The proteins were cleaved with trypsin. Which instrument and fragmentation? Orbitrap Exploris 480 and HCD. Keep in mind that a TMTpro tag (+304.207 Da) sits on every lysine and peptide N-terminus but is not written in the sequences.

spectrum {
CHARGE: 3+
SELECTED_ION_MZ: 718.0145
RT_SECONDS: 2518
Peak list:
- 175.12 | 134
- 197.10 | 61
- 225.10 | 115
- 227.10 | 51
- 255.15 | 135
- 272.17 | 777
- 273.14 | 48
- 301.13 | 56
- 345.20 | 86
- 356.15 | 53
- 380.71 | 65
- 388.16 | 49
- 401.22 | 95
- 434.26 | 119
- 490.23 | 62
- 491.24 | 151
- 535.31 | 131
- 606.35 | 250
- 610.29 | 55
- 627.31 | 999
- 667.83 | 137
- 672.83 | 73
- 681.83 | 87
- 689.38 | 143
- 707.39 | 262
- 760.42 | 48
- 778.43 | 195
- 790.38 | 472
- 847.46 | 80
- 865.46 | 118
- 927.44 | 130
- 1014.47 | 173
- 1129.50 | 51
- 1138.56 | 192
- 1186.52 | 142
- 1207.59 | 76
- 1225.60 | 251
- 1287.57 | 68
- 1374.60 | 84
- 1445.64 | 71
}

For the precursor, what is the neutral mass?
Neutral mass: 2151.022 Da; formula: (m/z − 1.00728) × 3.

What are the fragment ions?
627.31 -> y5 | 272.17 -> y2 | 790.38 -> y6 | 707.39 -> b4 | 1225.60 -> b10 | 606.35 -> b3 | 778.43 -> b5 | 1138.56 -> b9 | 1014.47 -> y8 | 689.38 -> b4-H2O | 1186.52 -> y10 | 255.15 -> y2-NH3 | 175.12 -> y1 | 535.31 -> b2 | 927.44 -> y7 | 434.26 -> b1 | 865.46 -> b6 | 225.10 -> int. SH | 401.22 -> y3 | 681.83 -> b11 2+ | 1374.60 -> y12 | 847.46 -> b6-H2O | 1207.59 -> b10-H2O | 672.83 -> b11-H2O 2+ | 1445.64 -> y13 | 1287.57 -> y11 | 197.10 -> int. SH-CO | 301.13 -> int. HY | 610.29 -> y5-NH3 | 356.15 -> int. PEE | 227.10 -> int. PE | 1129.50 -> y9 | 388.16 -> int. SHY | 273.14 -> int. HY-CO | 760.42 -> b5-H2O

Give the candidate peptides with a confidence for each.
ETATASTGDSHYPEEPR
Probability correct: 99%

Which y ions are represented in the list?
y1, y2, y3, y5, y6, y7, y8, y9, y10, y11, y12 and y13.

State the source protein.
Sperm-associated antigen 1 (Spag1, Q80ZX8), residues 409 to 425.

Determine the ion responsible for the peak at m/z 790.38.
m/z 790.38, ion y6, the last 6 residues (YPEEPR), charge 1+.

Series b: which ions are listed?
b1, b2, b3, b4, b5, b6, b9, b10 and b11.